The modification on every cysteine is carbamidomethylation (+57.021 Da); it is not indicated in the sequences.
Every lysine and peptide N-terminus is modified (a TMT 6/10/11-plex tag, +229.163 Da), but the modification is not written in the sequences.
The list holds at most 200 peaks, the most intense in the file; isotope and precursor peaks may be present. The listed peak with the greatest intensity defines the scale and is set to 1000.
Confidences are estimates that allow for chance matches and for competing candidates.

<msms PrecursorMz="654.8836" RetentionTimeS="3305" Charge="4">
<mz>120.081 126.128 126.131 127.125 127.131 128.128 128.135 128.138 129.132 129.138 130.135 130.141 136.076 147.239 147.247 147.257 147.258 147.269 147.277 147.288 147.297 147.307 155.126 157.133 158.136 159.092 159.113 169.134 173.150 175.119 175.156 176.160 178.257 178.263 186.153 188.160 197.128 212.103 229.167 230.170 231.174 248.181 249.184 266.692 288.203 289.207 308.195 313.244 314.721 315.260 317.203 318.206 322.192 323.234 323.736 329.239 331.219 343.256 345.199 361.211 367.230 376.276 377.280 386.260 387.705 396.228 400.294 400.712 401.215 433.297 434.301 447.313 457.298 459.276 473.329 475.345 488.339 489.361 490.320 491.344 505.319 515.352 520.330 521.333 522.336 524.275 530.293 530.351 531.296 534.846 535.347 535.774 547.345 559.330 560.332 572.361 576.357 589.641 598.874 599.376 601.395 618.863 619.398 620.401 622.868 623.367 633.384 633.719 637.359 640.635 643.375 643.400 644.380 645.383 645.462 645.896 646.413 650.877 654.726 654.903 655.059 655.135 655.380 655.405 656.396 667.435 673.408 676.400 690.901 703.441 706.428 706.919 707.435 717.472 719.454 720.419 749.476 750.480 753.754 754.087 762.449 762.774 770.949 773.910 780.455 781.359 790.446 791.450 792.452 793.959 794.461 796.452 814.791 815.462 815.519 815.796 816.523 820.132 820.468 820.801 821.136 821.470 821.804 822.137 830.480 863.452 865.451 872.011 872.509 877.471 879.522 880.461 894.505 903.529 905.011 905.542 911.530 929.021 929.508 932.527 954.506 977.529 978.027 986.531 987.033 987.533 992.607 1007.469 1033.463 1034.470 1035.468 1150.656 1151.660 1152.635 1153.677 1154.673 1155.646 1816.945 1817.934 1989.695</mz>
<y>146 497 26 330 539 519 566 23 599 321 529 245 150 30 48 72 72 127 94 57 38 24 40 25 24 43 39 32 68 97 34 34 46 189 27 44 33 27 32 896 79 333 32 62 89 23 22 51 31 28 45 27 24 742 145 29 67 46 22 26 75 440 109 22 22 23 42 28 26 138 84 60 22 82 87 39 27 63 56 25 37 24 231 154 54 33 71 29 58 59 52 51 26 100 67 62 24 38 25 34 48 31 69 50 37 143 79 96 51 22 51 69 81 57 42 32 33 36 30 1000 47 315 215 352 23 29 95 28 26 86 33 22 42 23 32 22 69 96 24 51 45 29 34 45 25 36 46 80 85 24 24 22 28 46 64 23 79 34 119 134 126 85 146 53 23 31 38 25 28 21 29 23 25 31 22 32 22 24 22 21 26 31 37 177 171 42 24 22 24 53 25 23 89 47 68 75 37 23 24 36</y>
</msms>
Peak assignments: 376.276 y1; 266.692 y2(2+); 645.462 y3; 323.234 y3(2+); 618.863 y8(2+); 331.219 b1; 459.276 b2; 572.361 b3; 643.400 b4; 780.455 b5; 894.505 b6; 690.901 b8(2+); 929.021 b12(2+); 986.531 b13(2+); 515.352 y2-17; 314.721 y3-17(2+); 762.449 b5-18; 877.471 b6-17; 977.529 b13-18(2+); 120.081 imm F; 230.170 intact tag; 126.128 reporter ion; 126.131 reporter ion; 127.125 reporter ion; 127.131 reporter ion; 128.128 reporter ion; 128.135 reporter ion; 128.138 reporter ion; 129.132 reporter ion; 129.138 reporter ion; 130.135 reporter ion; 130.141 reporter ion; 231.174 intact tag 13C; 323.736 y3(2+) 13C; 377.280 y1 13C; 978.027 b13-18(2+) 13C; 987.033 b13(2+) 13C; 987.533 b13(2+) 13C2
Leading candidate: TQLAHNKESFLEDIRK (firm)
Mods: only the fixed ones; Molecular formula: C108[13C]12H197N28[15N]3O33; Calculated mass: 2615.5004 Da; Bond coverage: 11 of 15; Neutral mass: 2615.505 Da; Stretches of unproven order: K7-E8, S9-E12

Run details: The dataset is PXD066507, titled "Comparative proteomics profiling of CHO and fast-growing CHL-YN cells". Organism(s): Cricetulus griseus. The study compares the proteomes of antibody-producing Chinese hamster lung (CHL-YN) cells, antibody-producing CHO-K1 cells and Chinese hamster lung tissue. The aim is to find which features of the fast-growing CHL-YN host come from the tissue and which are unique to the cell line. Biological triplicates of each group were TMT10plex-labelled, pooled and fractionated into 24 fractions, so each run holds all groups. Experimental condition: tmt channels: CHO-K1-IgG cells, CHL-YN-IgG cells, lung tissue (triplicates); fraction: 12. enzyme=trypsin. The instrument was Orbitrap Fusion Lumos, and the fragmentation method was HCD.